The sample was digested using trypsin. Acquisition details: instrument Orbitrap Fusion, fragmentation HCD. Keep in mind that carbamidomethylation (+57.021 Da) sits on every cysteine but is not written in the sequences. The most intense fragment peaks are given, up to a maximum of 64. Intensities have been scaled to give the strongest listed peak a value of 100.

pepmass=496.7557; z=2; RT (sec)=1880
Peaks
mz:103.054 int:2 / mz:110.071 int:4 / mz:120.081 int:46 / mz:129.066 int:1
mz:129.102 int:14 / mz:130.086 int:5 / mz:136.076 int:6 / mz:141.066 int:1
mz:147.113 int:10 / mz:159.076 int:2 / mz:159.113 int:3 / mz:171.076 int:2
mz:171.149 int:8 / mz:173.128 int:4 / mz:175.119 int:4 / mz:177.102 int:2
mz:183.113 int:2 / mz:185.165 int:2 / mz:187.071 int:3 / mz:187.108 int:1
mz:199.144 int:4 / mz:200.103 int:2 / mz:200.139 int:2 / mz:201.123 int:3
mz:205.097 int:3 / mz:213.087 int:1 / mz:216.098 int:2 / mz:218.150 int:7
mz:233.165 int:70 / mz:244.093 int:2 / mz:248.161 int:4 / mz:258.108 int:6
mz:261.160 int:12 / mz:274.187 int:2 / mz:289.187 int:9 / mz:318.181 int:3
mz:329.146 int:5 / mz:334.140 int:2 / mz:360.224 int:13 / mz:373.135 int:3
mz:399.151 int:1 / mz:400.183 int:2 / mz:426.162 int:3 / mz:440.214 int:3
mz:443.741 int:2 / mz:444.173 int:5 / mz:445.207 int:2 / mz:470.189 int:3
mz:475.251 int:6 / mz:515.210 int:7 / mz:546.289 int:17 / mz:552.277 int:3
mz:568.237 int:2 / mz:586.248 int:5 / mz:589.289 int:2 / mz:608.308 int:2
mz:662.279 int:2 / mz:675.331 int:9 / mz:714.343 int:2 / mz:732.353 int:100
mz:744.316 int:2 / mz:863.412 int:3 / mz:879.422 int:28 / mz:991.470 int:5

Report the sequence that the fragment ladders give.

The precursor is at m/z 496.7557, its charge is 2+, and its neutral mass is 991.497 Da.

y ladder, starting at 19.018 for water plus a proton, read from the C-terminus:
y1 147.113: +128.095 = K
y2 218.150: +71.037 = A
y3 289.187: +71.037 = A
y4 360.224: +71.037 = A
y5 475.251: +115.027 = D
y6 546.289: +71.038 = A
y7 675.331: +129.042 = E
y8 732.353: +57.022 = G
y9 879.422: +147.069 = F
Difference between MH+ and the last y ion: 113.08 = L/I

Take a proton (1.007) as the start and read the b series from the N-terminus:
b2 261.160: +260.153 = possibly F + L/I
b3 318.181: +57.021 = G

It matches LFGEADAAAK, which is 991.497 Da by calculation. The steps do not tell L from I, so the letters chosen there are not shown by the ladders.

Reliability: 0.99
Peak annotations:
ion	m/z
y1	147.113
y2	218.150
y3	289.187
y4	360.224
y5	475.251
y6	546.289
y7	675.331
y8	732.353
y9	879.422
y9^2	440.214
b2	261.160
b3	318.181
y1-H2O	129.102
y1-NH3	130.086
y2-H2O	200.139
y2-NH3	201.123
y8-H2O	714.343
a2	233.165
internal GE-CO	159.076
internal FG-CO	177.102
internal GE	187.071
internal FG	205.097
internal GEA	258.108
internal ADAA	329.146
internal FGE	334.140
internal GEAD	373.135
imm. F	120.081